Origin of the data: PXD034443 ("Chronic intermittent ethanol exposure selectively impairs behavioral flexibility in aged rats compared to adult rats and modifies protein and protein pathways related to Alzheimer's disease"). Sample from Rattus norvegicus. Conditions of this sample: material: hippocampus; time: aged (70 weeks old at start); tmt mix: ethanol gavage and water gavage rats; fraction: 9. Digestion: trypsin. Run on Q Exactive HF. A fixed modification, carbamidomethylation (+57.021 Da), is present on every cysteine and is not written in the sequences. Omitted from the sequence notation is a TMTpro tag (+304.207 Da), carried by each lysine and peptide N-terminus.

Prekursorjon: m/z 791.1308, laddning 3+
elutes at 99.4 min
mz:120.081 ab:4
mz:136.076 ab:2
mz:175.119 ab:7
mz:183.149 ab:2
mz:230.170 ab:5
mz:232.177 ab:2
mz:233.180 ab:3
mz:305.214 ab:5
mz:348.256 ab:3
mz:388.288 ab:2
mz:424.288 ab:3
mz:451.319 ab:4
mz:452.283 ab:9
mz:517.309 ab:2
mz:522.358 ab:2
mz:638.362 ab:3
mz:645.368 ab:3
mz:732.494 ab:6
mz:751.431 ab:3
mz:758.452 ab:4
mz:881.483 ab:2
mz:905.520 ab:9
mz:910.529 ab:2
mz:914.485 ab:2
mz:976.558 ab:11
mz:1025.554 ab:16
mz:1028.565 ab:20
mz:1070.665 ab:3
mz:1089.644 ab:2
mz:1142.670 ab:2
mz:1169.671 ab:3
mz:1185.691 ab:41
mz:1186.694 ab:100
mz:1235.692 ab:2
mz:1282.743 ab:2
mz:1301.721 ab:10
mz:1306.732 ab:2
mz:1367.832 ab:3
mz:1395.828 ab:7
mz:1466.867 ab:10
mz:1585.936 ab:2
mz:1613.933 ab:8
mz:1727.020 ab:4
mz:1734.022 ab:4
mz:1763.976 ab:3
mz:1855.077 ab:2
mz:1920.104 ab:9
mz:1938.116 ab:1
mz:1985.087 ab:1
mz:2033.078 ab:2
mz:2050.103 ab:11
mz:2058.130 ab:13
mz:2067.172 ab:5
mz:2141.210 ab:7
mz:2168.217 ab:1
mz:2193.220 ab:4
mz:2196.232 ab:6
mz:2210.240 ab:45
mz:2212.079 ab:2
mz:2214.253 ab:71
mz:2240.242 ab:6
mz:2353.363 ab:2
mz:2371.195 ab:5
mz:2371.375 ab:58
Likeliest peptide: FWKDPLAFLQTLQR
P(correct): 0.99
Modified residues: only the fixed ones | Share of listed intensity explained: 56% | Bond coverage: 11 of 13 | Organism: Rattus norvegicus | Residues whose order the peaks leave open: T11-Q13
Explained peaks: 120.081 Imm-F; 175.119 y1; 305.214 cleaved tag; 424.288 a1; 452.283 b1; 517.309 y4; 638.362 b2; 645.368 y5; 758.452 y6; 905.520 y7; 976.558 y8; 1070.665 b3; 1089.644 y9; 1169.671 y10-NH3; 1185.691 b4; 1186.694 y10; 1282.743 b5; 1301.721 y11; 1367.832 a6; 1395.828 b6; 1466.867 b7; 1585.936 a8; 1613.933 b8; 1727.020 b9; 1734.022 y12; 1855.077 b10; 1920.104 y13; 1938.116 b11-H2O; 2371.375 prec